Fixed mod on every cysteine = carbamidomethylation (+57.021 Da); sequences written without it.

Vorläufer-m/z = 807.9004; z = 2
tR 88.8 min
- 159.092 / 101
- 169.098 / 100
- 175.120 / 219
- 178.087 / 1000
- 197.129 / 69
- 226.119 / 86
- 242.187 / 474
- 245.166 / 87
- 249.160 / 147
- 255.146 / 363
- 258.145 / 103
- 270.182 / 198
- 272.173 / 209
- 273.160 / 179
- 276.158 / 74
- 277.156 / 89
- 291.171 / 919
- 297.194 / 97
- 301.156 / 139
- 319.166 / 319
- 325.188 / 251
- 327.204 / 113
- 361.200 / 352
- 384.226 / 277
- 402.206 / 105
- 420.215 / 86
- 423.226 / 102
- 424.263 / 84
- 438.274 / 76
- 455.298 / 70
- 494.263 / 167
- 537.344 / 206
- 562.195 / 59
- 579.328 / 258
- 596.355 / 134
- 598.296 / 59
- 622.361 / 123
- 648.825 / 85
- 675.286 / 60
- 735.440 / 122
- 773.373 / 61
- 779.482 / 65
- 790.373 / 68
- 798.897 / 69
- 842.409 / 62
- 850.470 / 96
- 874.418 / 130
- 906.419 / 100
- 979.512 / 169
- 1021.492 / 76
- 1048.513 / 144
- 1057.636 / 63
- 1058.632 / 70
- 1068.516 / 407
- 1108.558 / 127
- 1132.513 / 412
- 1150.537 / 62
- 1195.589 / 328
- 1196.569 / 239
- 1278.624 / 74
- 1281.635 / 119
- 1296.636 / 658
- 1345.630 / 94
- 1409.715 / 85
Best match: (ac)-YLTSEEDLKAFEK (prob. 0.65)
Matched peaks: a(1) = 178.087, internal-LK = 242.187, y(2)-H2O = 258.145, y(2) = 276.158, a(2) = 291.171, b(2)-H2O = 301.156, b(2) = 319.166, b(3)-H2O = 402.206, b(3) = 420.215, y(3) = 423.226, y(4) = 494.263, y(10)++ = 598.296, y(5) = 622.361, y(11)++ = 648.825, y(6) = 735.440, prec-H2O++ = 798.897, y(7) = 850.470, y(8) = 979.512, y(9) = 1108.558, y(10) = 1195.589, y(11)-H2O = 1278.624, y(11) = 1296.636, y(12) = 1409.715

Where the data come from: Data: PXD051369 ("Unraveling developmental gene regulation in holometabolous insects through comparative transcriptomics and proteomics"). organism=Bombyx mori. Recorded for this sample: material: whole animal; time: pupa, day 3 post-pupation; stage: pupa. The proteins were cleaved with trypsin. The instrument was Orbitrap Exploris 480, and the fragmentation method was HCD.